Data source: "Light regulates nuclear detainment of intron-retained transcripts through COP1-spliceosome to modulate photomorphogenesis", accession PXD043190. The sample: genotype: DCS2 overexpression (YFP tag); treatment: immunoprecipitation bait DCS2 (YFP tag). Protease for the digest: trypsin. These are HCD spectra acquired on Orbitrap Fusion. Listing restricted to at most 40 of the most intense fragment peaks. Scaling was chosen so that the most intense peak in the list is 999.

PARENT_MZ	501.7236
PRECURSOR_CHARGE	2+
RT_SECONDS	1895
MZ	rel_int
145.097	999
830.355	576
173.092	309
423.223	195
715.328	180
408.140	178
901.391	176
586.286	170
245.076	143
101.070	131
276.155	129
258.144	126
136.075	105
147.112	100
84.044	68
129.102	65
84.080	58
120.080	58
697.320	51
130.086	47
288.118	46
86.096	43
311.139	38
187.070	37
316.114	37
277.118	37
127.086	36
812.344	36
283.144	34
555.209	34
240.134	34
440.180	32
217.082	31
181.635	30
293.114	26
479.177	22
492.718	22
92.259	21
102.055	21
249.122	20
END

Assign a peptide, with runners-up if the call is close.
TADEYFEK
Est. probability: 0.99

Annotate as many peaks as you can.
ion	m/z
immonium E-H2O	84.044
immonium K-NH3	84.080
immonium E	102.055
immonium F	120.080
y1-H2O+	129.102
y1-NH3+	130.086
immonium Y	136.075
a2+	145.097
y1+	147.112
b2+	173.092
AD internal	187.070
DE-CO internal	217.082
DE internal	245.076
FE-CO internal	249.122
y2-H2O+	258.144
y2+	276.155
FE internal	277.118
YF-CO internal	283.144
b3+	288.118
EY internal	293.114
YF internal	311.139
ADE internal	316.114
DEY internal	408.140
y3+	423.223
EYF internal	440.180
ADEY internal	479.177
precursor-H2O++	492.718
DEYF internal	555.209
y4+	586.286
y5-H2O+	697.320
y5+	715.328
y6-H2O+	812.344
y6+	830.355
y7+	901.391

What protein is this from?
ATP synthase subunit d, mitochondrial (At3g52300, Q9FT52), residues 142 to 149.

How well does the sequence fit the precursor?
theoretical_mz=501.7244; error=-1.5 ppm.